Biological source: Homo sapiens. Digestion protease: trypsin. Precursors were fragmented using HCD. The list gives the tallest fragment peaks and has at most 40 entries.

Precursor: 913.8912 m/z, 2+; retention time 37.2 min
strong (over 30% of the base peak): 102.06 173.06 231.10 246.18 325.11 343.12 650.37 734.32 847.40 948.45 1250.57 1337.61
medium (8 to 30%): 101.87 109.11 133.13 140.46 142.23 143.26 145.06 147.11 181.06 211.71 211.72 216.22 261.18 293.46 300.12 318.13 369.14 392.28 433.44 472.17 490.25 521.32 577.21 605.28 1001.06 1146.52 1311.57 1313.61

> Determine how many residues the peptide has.
16 residues in total.

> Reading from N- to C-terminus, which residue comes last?
The residue is lysine (K).

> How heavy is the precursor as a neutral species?
The expression (m/z − 1.00728) × 2 evaluates to 1825.768 Da.

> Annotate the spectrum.
imm. E at 102.06, a(1) at 145.06, y(1) at 147.11, b(1) at 173.06, int. TE at 231.10, y(2) at 246.18, int. STE-H2O at 300.12, int. STE at 318.13, b(3)-H2O at 343.12, b(4)-H2O at 472.17, y(4) at 490.25, b(5) at 577.21, y(5) at 605.28, y(6) at 734.32, y(7) at 847.40, y(8) at 948.45, y(10)-NH3 at 1146.52, y(11) at 1250.57, y(12) at 1337.61

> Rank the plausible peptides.
[Carbamyl]-ESTESSNTTIEDEDVK, 99%

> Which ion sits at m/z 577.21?
Identity of m/z 577.21: b(5) - the first 5 residues (ESTES), charge 1+.

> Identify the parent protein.
Calcium/calmodulin-dependent protein kinase type II subunit delta (CAMK2D, Q13557), residues 329 to 344.